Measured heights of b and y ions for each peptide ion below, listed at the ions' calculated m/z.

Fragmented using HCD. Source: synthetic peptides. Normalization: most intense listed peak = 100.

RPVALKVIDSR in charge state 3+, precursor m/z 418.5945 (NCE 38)
175.1190 → 10 = y1
254.1611 → 2 = b2
262.1510 → 100 = y2
353.2296 → 8 = b3
377.1779 → 16 = y3
382.7607 → 5 = b7^2
424.2667 → 27 = b4
490.2620 → 22 = y4
537.3508 → 20 = b5
589.3304 → 19 = y5
665.4457 → 12 = b6
717.4254 → 4 = y6

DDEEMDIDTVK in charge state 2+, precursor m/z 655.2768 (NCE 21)
147.1128 → 13 = y1
231.0612 → 44 = b2
246.1812 → 5 = y2
347.2289 → 8 = y3
360.1038 → 47 = b3
411.2073 → 4 = y7^2
462.2558 → 36 = y4
489.1464 → 49 = b4
540.2499 → 20 = y9^2
575.3399 → 17 = y5
597.7634 → 1 = y10^2
620.1868 → 13 = b5
690.3668 → 66 = y6
735.2138 → 9 = b6
821.4073 → 100 = y7
848.2979 → 10 = b7
950.4500 → 64 = y8
963.3248 → 2 = b8
1064.3724 → 3 = b9
1079.4926 → 24 = y9
1163.4409 → 3 = b10

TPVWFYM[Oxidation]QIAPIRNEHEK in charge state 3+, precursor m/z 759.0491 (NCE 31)
147.1128 → 46 = y1
199.1077 → 70 = b2
276.1554 → 22 = y2
298.1761 → 76 = b3
413.2143 → 24 = y3
484.2554 → 24 = b4
511.7725 → 17 = y8^2
547.2911 → 15 = y9^2
631.3239 → 11 = b5
667.8624 → 11 = y11^2
741.3801 → 43 = y12^2
794.3872 → 17 = b6
812.4009 → 11 = y6
822.9117 → 43 = y13^2
867.4453 → 11 = b14^2
896.4460 → 100 = y14^2
941.4226 → 9 = b7
989.4857 → 96 = y15^2
1022.5378 → 67 = y8
1039.0198 → 37 = y16^2
1093.5748 → 54 = y9
1206.6589 → 15 = y10
1334.7175 → 9 = y11

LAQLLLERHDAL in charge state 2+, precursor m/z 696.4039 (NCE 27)
132.1019 → 2 = y1
185.1284 → 13 = b2
203.1390 → 2 = y2
313.1870 → 77 = b3
318.1660 → 2 = y3
426.2711 → 37 = b4
455.2249 → 13 = y4
469.2951 → 2 = b8^2
483.7720 → 4 = y8^2
537.8246 → 10 = b9^2
539.3552 → 20 = b5
540.3140 → 6 = y9^2
595.3380 → 100 = b10^2
604.3433 → 57 = y10^2
611.3260 → 26 = y5
630.8566 → 78 = b11^2
639.8619 → 56 = y11^2
652.4392 → 6 = b6
740.3686 → 40 = y6
781.4818 → 3 = b7
853.4526 → 67 = y7
937.5829 → 14 = b8
966.5367 → 65 = y8
1074.6418 → 6 = b9
1079.6207 → 39 = y9
1207.6793 → 9 = y10
1278.7164 → 2 = y11

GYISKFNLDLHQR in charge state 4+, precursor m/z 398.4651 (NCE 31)
175.1190 → 75 = y1
220.6219 → 72 = y3^2
221.0921 → 36 = b2
277.1639 → 81 = y4^2
303.1775 → 78 = y2
334.1761 → 4 = b3
334.6774 → 6 = y5^2
390.8841 → 24 = y9^3
391.2194 → 44 = y6^2
419.8948 → 54 = y10^3
440.2365 → 100 = y3
448.2408 → 41 = y7^2
457.5895 → 18 = y11^3
521.7751 → 90 = y8^2
553.3205 → 91 = y4
585.8226 → 49 = y9^2
629.3386 → 87 = y10^2
668.3475 → 91 = y5
696.3715 → 4 = b6
781.4315 → 54 = y6
895.4744 → 54 = y7
1042.5428 → 54 = y8

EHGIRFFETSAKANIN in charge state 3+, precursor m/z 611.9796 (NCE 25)
133.0608 → 56 = y1
246.1448 → 11 = y2
267.1088 → 56 = b2
444.2298 → 6 = b7^2
508.7511 → 17 = b8^2
559.2749 → 17 = b9^2
593.3154 → 11 = b5
602.7909 → 17 = b10^2
630.3569 → 11 = y6
699.3622 → 11 = y12^2
717.3890 → 17 = y7
737.8755 → 11 = b13^2
755.9042 → 6 = y13^2
784.4150 → 100 = y14^2
794.8970 → 17 = b14^2
818.4366 → 17 = y8
851.4390 → 22 = b15^2
947.4792 → 6 = y9